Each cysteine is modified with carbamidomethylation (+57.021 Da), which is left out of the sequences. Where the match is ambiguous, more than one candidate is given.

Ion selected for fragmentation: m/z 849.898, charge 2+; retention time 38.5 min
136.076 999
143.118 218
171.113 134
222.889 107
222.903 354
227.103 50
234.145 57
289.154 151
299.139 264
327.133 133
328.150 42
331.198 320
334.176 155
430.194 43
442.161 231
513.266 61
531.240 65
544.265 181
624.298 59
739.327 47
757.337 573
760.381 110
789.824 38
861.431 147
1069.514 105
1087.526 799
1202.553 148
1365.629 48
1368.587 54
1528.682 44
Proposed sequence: AVYYDPETGKEDPSK
Certainty: almost certain, 99%
Formula: C75H111N17O28
Cleavages seen: 8 of 14
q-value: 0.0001
Protein match: Ferredoxin--NADP reductase, chloroplastic (KK1_017031, A0A151T642)
Position in protein: 169-183
Organism: Cajanus cajan
Order not shown by the fragments: A1-V2, P6-E7, G9-D12, S14-K15
Peak labels:
136.076 999 immonium Y
143.118 218 a(2)
171.113 134 b(2)
222.889 107 ?
222.903 354 ?
227.103 50 internal-PE
234.145 57 y(2)
289.154 151 ?
299.139 264 internal-YY-CO
327.133 133 internal-YY
328.150 42 internal-PET
331.198 320 y(3)
334.176 155 b(3)
430.194 43 internal-GKED
442.161 231 internal-YYD
513.266 61 internal-PETGK
531.240 65 ?
544.265 181 y(10)^2+
624.298 59 ?
739.327 47 ?
757.337 573 ?
760.381 110 y(7)
789.824 38 ?
861.431 147 y(8)
1069.514 105 y(10)-H2O
1087.526 799 y(10)
1202.553 148 y(11)
1365.629 48 y(12)
1368.587 54 b(12)
1528.682 44 y(13)

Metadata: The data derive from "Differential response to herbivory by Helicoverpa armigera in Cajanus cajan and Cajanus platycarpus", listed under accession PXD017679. The material is from Cajanus cajan. The sample: material: leaf. Proteins were proteolysed with trypsin. Acquisition instrument: Q Exactive HF.